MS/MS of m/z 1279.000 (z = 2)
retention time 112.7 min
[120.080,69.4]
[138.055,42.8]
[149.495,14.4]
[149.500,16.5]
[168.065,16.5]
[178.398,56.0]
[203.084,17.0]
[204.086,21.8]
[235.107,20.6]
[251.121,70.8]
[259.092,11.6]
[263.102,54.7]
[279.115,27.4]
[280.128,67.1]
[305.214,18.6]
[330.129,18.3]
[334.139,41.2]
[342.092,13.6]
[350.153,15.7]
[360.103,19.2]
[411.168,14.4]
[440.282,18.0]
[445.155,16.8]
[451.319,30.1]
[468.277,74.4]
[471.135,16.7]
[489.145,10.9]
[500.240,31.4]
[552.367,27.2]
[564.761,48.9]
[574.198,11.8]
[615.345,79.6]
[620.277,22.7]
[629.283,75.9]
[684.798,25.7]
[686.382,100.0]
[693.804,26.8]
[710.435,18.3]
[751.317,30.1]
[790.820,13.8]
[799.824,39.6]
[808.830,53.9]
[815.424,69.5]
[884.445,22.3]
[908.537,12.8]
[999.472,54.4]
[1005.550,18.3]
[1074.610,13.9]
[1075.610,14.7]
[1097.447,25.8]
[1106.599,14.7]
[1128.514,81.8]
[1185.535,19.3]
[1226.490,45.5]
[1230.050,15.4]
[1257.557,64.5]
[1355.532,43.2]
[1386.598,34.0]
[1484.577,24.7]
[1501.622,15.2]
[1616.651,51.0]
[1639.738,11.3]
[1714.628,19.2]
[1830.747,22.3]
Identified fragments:
* 120.080 = immonium F
* 203.084 = int AM
* 251.121 = int MF-CO
* 259.092 = int EE
* 263.102 = y2-NH3
* 279.115 = int MF
* 280.128 = y2
* 305.214 = intact tag
* 330.129 = int DDV
* 334.139 = int DFA
* 342.092 = int EDD-H2O
* 350.153 = int FAM
* 360.103 = int EDD
* 411.168 = y3
* 440.282 = a1
* 445.155 = int DDVD
* 468.277 = b1
* 489.145 = int EEDD
* 615.345 = b2
* 686.382 = b3
* 815.424 = b4
* 884.445 = b5-H3PO4
* 999.472 = b6-H3PO4
* 1097.447 = b6
* 1128.514 = b7-H3PO4
* 1226.490 = b7
* 1257.557 = b8-H3PO4
* 1355.532 = b8
* 1386.598 = b9-H3PO4
* 1484.577 = b9
* 1501.622 = b10-H3PO4
* 1616.651 = b11-H3PO4
* 1714.628 = b11
* 1830.747 = b13-H3PO4
Sequence: [TMTpro]-YFAES[Phospho]DEEEDDVDFAMFN
Confidence: 99%
Elemental formula: C103[13C]7H151N20[15N]2O44PS; Theoretical neutral mass: 2555.9888 Da; Matched intensity: 63%; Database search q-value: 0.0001; Protein match: DNA topoisomerase 2-beta (TOP2B, Q02880); Residues: 1609-1626; Protein's organism: Homo sapiens; Order not shown by the fragments: S5-D6, V12-A15, F17-N18

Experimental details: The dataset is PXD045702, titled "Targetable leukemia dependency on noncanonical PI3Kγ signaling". Material from Homo sapiens was analysed. Digestion protease: trypsin. Acquisition: HCD on Orbitrap Fusion Lumos.